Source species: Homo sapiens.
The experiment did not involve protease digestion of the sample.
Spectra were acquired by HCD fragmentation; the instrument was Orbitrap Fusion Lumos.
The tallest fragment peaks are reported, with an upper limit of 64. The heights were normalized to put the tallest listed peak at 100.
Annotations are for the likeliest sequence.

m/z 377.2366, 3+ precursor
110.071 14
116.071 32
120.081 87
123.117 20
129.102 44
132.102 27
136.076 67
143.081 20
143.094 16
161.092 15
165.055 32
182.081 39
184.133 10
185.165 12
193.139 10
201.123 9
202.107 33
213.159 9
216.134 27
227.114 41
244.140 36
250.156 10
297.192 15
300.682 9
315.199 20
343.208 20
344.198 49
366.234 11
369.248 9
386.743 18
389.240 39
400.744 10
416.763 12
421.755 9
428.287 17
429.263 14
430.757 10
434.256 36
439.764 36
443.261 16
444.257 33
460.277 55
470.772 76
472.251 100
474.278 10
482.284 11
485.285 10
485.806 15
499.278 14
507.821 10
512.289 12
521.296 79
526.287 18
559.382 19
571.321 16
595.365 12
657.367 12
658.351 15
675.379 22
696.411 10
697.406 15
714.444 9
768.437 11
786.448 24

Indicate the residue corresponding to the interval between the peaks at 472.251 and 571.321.
They sit 99.070 apart, and that matches valine (V) (residue mass 99.068).

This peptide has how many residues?
Residue count: 10.

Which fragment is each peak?
132.102 y1 +I | 559.382 y5 | 244.140 b2 +SR | 343.208 b3 +V | 472.251 b4 +E | 571.321 b5 +V | 658.351 b6 +S | 786.448 b7 +K | 443.261 b8++ +V | 227.114 b2-NH3 | 768.437 b7-H2O | 434.256 b8-H2O++ | 444.257 a4 | 428.287 internal SKVL

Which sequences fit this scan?
- SRVEVSKVLI | 99%

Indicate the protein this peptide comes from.
Carbamoyl-phosphate synthase [ammonia], mitochondrial (CPS1, P31327), residues 418 to 427.

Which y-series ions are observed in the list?
y1 and y5.

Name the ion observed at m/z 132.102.
The identity of the m/z 132.102 peak is y1: the last residue (I), charge 1+.